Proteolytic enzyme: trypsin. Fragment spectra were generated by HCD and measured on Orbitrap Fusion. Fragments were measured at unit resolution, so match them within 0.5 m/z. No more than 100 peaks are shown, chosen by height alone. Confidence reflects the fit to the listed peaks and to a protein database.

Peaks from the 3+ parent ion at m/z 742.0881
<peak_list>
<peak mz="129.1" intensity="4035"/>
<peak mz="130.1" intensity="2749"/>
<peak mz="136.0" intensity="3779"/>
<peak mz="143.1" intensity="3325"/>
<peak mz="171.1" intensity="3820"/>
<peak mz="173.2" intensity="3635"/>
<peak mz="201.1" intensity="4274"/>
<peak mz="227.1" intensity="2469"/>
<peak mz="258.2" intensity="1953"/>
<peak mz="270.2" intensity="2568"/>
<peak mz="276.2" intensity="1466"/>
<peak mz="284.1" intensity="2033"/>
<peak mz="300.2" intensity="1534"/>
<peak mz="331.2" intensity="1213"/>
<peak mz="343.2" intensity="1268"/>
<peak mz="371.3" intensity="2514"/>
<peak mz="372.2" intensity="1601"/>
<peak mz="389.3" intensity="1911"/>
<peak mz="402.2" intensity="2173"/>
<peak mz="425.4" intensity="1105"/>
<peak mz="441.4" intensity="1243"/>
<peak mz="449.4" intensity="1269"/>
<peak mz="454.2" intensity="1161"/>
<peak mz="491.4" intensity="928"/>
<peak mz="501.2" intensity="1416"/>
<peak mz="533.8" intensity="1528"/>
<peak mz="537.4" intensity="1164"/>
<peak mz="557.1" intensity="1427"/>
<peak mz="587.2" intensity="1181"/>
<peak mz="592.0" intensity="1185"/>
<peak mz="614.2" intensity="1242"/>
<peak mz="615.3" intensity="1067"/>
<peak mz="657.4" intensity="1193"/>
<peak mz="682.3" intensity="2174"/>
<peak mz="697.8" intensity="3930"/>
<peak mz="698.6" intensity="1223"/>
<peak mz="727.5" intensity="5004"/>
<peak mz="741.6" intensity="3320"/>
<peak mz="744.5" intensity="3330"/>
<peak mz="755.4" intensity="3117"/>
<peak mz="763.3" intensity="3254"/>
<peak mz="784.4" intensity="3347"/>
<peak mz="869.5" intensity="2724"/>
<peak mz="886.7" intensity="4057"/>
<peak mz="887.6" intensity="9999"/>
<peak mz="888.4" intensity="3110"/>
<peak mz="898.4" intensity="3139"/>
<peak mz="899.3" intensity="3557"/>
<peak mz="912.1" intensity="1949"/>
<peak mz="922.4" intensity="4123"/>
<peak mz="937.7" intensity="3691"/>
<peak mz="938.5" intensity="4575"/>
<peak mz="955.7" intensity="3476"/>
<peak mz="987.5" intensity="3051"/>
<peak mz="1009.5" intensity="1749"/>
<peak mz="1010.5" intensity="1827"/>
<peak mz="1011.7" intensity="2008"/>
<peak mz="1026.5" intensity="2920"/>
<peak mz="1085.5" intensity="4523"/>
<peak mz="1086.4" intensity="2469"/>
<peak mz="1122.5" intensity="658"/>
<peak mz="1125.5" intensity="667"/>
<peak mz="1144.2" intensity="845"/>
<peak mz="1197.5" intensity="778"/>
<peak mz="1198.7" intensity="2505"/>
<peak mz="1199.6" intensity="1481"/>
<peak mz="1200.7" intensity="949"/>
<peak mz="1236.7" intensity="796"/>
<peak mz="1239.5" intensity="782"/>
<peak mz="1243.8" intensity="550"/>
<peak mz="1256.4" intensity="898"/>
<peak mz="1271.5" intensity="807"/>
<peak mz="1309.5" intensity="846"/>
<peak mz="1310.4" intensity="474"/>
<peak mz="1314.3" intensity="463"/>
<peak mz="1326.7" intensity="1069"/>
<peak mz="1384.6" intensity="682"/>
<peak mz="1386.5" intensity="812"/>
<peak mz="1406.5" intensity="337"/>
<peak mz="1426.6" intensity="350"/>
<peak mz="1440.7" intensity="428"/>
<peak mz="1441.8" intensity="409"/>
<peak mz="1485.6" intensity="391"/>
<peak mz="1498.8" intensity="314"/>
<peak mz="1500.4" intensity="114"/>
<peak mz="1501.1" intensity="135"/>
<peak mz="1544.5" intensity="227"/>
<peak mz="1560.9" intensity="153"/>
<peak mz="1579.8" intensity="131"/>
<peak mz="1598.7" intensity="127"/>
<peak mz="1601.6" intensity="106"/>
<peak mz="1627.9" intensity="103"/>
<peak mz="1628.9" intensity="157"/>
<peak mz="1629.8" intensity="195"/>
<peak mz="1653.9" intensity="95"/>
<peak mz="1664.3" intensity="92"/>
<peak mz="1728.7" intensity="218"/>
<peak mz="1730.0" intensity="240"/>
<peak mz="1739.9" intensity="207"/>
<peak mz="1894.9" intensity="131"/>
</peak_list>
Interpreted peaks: 129.1 is y1-H2O; 258.2 is b2; 331.2 is y3; 402.2 is y4; 501.2 is y5; 557.1 is b5; 614.2 is b6; 727.5 is b7; 784.4 is y7; 898.4 is b8; 899.3 is y8; 912.1 is b16++; 938.5 is b17-H2O++; 1009.5 is b9-NH3; 1010.5 is y9-H2O; 1026.5 is b9; 1085.5 is y10; 1086.4 is y10 iso1; 1122.5 is b10-NH3; 1198.7 is y11; 1199.6 is y11 iso1; 1309.5 is y12-NH3; 1310.4 is y12-NH3 iso1; 1326.7 is y12; 1440.7 is b13; 1441.8 is b13 iso1
Possible peptides:
  TRVSLGLK(carb)QLGEDPWVAIAK (0.90)
Mods: carbamylation on K8
Monoisotopic mass: 2223.2376 Da
Intensity explained: 32%
Measured neutral mass: 2223.242 Da
Residues the ladder does not order: T1-R2, V3-L5, G11-E12, P14-W15, I18-K20